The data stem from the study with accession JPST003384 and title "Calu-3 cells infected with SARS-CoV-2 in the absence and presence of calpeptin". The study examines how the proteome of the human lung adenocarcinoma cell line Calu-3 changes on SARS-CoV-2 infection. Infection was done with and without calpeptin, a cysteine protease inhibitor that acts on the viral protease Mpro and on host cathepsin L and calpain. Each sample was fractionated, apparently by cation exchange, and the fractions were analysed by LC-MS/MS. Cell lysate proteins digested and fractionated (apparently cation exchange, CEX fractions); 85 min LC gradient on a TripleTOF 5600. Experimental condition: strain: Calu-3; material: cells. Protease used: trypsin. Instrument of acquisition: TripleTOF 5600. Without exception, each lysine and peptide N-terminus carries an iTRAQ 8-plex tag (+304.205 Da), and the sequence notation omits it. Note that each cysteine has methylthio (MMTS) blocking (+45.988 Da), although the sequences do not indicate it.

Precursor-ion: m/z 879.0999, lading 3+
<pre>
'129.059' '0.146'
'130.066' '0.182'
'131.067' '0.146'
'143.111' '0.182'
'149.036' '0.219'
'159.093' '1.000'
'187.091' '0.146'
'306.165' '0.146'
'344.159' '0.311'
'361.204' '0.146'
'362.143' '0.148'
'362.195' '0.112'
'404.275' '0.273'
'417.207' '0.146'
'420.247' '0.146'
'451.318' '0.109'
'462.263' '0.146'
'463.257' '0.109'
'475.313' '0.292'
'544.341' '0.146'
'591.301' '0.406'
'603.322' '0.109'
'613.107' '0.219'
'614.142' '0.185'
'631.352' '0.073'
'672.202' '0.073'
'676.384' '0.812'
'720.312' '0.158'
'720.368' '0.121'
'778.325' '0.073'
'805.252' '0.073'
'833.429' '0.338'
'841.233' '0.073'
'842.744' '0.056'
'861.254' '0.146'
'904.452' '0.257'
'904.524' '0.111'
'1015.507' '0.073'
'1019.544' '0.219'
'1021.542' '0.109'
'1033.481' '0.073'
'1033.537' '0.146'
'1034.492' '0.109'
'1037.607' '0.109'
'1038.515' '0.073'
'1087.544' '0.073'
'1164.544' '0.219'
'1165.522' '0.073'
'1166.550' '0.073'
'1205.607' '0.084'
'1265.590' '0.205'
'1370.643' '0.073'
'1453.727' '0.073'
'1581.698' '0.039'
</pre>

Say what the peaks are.
361.204 -> y2, 833.429 -> y6, 417.207 -> y6^2+, 904.452 -> y7, 1033.481 -> y8, 1164.544 -> y9, 1265.590 -> y10, 404.275 -> b1, 475.313 -> b2, 676.384 -> b4, 1581.698 -> y12-NH3, 544.341 -> b3-H2O, 1019.544 -> b7-H2O, 1205.607 -> b8-H2O, 1453.727 -> b10-H2O, 159.093 -> imm(W)

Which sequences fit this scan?
VASNPYTWFTMEALEETWR - 99%

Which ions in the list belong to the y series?
y2, y6, y7, y8, y9 and y10.

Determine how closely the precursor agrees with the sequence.
Computed m/z 879.0983, giving +1.8 ppm error.

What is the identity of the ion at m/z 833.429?
m/z 833.429 represents y6, namely the last 6 residues (LEETWR), charge 1+.

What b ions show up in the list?
b1, b2 and b4.